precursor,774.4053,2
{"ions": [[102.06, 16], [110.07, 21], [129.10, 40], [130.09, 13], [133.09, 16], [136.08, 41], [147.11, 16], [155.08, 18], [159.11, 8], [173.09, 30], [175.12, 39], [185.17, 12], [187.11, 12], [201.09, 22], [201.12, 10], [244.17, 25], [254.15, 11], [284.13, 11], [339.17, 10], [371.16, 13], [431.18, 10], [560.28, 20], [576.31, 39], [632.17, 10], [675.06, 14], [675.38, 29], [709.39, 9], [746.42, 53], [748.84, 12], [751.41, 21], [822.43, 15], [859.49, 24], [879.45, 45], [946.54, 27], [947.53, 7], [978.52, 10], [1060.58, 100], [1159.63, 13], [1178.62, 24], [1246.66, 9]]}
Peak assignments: {"102.06": "Imm-E", "155.08": "b2-H2O+", "159.11": "int SV-CO", "173.09": "b2+", "175.12": "y1+", "187.11": "int SV", "201.12": "int SL", "284.13": "b3-H2O+", "371.16": "b4-H2O+", "576.31": "y5+", "675.38": "y6+", "746.42": "y7+", "859.49": "y8+", "946.54": "y9+", "1060.58": "y10+", "1159.63": "y11+", "1246.66": "y12+"}
Peptide: ATESVNSLAVSQSVR (99%)
Modifications: none | Formula: C63H110N20O25 | Calculated monoisotopic mass: 1546.7951 Da | Explained intensity: 52% | Cleavages seen: 10 of 14 | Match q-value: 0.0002 | From protein: ubiquitinyl hydrolase 1 (Tb09.211.4910, Q38D19) | Protein positions: 942-956 | Taxon: Trypanosoma brucei | Precursor neutral mass: 1546.796 Da | Residues whose order the peaks leave open: A1-T2, S11-V14

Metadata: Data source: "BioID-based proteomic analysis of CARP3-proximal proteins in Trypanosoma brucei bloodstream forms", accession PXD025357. In terms of species, the sample is from Trypanosoma brucei. The sample: material: cells; time: bloodstream form. Digestion was done with trypsin. Data were collected on Q Exactive. Where isotope peaks gave a fragment's charge, it was converted to its singly charged m/z.